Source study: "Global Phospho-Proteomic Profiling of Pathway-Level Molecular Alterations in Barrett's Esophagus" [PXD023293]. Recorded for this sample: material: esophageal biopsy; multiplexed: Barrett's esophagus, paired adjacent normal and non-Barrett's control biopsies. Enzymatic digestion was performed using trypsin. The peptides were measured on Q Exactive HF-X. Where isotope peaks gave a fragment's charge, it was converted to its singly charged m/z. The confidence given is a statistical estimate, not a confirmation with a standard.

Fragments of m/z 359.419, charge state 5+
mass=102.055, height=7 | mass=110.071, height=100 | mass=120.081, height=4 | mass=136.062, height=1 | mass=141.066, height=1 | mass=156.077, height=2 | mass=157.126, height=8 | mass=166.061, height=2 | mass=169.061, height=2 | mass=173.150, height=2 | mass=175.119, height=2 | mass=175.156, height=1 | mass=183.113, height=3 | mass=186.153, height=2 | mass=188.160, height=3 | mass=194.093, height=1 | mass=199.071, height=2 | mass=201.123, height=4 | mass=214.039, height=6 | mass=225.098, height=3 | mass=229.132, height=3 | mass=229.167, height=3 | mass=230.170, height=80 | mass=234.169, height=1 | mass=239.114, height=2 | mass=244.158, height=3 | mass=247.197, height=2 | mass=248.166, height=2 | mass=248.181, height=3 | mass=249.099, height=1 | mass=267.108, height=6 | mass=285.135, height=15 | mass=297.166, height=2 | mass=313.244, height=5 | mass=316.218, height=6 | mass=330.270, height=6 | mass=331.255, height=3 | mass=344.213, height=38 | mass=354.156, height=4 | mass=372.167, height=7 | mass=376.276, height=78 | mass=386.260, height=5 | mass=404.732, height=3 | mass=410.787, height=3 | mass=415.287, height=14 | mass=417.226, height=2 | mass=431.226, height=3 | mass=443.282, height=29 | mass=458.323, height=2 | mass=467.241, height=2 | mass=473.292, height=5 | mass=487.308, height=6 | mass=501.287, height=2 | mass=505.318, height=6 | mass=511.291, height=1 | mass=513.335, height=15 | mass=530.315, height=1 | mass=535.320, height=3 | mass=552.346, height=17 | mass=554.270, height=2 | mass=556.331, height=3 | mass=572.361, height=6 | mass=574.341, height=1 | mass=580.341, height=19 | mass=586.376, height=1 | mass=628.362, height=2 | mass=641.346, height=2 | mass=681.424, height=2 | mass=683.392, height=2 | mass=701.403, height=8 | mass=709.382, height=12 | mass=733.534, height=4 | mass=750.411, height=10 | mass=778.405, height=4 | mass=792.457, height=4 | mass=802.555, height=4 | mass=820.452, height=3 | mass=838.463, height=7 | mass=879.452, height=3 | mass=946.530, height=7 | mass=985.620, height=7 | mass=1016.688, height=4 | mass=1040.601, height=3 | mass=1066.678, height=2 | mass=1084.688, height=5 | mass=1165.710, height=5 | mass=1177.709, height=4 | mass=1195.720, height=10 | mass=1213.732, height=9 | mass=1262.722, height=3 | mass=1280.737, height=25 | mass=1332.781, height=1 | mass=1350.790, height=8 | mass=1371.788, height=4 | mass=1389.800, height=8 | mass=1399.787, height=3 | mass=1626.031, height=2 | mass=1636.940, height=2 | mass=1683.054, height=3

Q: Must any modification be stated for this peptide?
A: Yes. To be listed: a TMT 6/10/11-plex tag on the N-terminus, a TMT 6/10/11-plex tag on K6 and a TMT 6/10/11-plex tag on K9.

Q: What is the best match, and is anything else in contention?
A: {"(+229.16)-NVHEVK(+229.16)DHK(+229.16)": 0.99}

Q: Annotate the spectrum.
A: Imm-E = 102.055, Imm-H = 110.071, whole tag = 230.170, int HE-CO = 239.114, int HE-H2O = 249.099, int HE = 267.108, a1 = 316.218, b1 = 344.213, y1 = 376.276, b5++ = 404.732, a2 = 415.287, b2 = 443.282, int K(+229.16)D = 473.292, y2 = 513.335, a3 = 552.346, int VK(+229.16)D = 572.361, b3 = 580.341, int EVK(+229.16) = 586.376, y3 = 628.362, int EVK(+229.16)D = 701.403, b4 = 709.382, y4 = 985.620, y5-H2O = 1066.678, y5 = 1084.688, b6 = 1165.710, y6-H2O = 1195.720, y6 = 1213.732, b7-H2O = 1262.722, b7 = 1280.737, y7-H2O = 1332.781, y7 = 1350.790, b8-H2O = 1399.787

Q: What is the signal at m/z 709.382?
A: Peak m/z 709.382 -> b4: the first 4 residues (NVHE), charge 1+.

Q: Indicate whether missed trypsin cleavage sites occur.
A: The enzyme failed to cut after K6, giving a count of 1.

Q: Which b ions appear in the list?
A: b1, b2, b3, b4, b5, b6 and b7.